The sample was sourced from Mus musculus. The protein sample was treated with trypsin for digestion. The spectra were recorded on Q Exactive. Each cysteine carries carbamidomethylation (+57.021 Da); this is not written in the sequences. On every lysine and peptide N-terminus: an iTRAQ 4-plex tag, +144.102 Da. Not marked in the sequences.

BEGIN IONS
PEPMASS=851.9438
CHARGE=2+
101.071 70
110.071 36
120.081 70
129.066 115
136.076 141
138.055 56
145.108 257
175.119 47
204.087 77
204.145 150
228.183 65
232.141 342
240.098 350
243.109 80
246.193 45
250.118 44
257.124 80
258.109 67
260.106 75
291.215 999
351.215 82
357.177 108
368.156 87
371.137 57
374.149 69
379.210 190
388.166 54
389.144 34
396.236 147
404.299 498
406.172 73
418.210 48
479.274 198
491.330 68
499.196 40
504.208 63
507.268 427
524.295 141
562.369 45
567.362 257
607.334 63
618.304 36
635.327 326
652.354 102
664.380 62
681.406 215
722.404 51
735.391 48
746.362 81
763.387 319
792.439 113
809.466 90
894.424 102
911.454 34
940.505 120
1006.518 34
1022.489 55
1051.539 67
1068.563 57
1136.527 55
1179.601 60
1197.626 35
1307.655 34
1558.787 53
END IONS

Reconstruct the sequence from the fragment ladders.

Precursor: m/z 851.9438; charge: 2+; neutral mass: 1701.873 Da.

y series read C-terminus first; origin at water plus a proton (19.018):
y1 291.215: +272.197 = K(+144.10)
y2 404.299: +113.084 = L/I
y3 567.362: +163.063 = Y
y4 681.406: +114.044 = N
y5 809.466: +128.060 = Q
y6 940.505: +131.039 = M
y7 1068.563: +128.058 = Q
Beyond the last y ion, up to the whole peptide (MH+): 634.32 = a gap, left open

b ions read from the N-terminal end; the starting point is a proton (1.007):
b1 232.141: +231.134 = S with the terminal +144.10
b2 379.210: +147.069 = F
b3 507.268: +128.058 = Q
b4 635.327: +128.059 = Q
b5 763.387: +128.060 = Q
b6 894.424: +131.037 = M
b7 1022.489: +128.065 = Q
b8 1136.527: +114.038 = N
Taking water and the last b ion from MH+ leaves 548.34 = a gap, left open

The matched sequence, SFQQQMQNYLK, has a theoretical mass of 1701.875 Da. The mass differences alone cannot distinguish L from I.

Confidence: 0.99
Identified fragments: [(291.22, "y1"), (404.30, "y2"), (567.36, "y3"), (681.41, "y4"), (809.47, "y5"), (940.51, "y6"), (1068.56, "y7"), (232.14, "b1"), (379.21, "b2"), (507.27, "b3"), (635.33, "b4"), (763.39, "b5"), (894.42, "b6"), (1022.49, "b7"), (1136.53, "b8"), (664.38, "y4-NH3"), (792.44, "y5-NH3"), (1051.54, "y7-NH3"), (1179.60, "y8-NH3"), (1307.66, "y9-NH3"), (618.30, "b4-NH3"), (746.36, "b5-NH3"), (204.15, "a1"), (351.22, "a2"), (479.27, "a3"), (607.33, "a4"), (735.39, "a5"), (243.11, "QN internal"), (257.12, "QQ internal"), (260.11, "QM internal"), (374.15, "MQN internal"), (388.17, "QQM internal"), (406.17, "QNY internal"), (101.07, "imm Q"), (120.08, "imm F"), (136.08, "imm Y"), (145.11, "tag ion")]